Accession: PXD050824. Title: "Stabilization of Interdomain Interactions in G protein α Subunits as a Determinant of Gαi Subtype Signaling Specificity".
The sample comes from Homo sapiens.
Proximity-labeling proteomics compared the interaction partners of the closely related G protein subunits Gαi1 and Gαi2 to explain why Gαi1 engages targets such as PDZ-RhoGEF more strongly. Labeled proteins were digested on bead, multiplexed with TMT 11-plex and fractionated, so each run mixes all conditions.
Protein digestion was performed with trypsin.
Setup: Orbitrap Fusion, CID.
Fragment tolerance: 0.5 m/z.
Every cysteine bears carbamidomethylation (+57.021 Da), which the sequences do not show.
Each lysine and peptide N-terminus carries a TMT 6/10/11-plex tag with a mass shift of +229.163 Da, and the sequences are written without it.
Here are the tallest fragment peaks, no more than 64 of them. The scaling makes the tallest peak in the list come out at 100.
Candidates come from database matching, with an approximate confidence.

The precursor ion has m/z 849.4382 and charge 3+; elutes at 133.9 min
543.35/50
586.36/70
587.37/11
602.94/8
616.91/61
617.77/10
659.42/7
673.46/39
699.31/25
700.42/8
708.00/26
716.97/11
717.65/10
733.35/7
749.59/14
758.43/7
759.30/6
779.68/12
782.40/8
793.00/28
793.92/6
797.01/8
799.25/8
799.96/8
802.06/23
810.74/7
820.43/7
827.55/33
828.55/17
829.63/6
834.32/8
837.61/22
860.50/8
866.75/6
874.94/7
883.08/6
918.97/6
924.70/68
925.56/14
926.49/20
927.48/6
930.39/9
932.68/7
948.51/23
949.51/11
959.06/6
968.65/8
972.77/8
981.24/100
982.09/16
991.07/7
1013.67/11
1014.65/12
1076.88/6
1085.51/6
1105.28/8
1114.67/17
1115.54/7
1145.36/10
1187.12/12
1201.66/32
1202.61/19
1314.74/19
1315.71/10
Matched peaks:
586.36 y4
699.31 y5 +L
827.55 y6 +Q
926.49 y7 +V
1013.67 y8 +S
1114.67 y9 +T
1201.66 y10 +S
1314.74 y11 +L
799.96 y13^2 +HF
733.35 b5
820.43 b6 +S
948.51 b7 +Q
1085.51 b8 +H
543.35 b8^2
616.91 b9^2 +F
673.46 b10^2 +L
716.97 b11^2 +S
860.50 b14^2 +TSV
924.70 b15^2 +Q
981.24 b16^2 +L
930.39 b7-H2O
708.00 b11-H2O^2
758.43 b12-H2O^2
802.06 b13-H2O^2
587.37 y4+i
700.42 y5+i
828.55 y6+i
927.48 y7+i
949.51 b7+i
1115.54 y9+i
1202.61 y10+i
1315.71 y11+i
Interpretation: DFGPSSQHFLSTSVQLPWQR
Reliability: very high, 99%
Modifications: only the fixed ones; Intensity explained: 71%; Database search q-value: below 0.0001; Protein: Utrophin (UTRN, P46939); Residues: 2801-2820; Species: Homo sapiens; Measured neutral mass: 2545.293 Da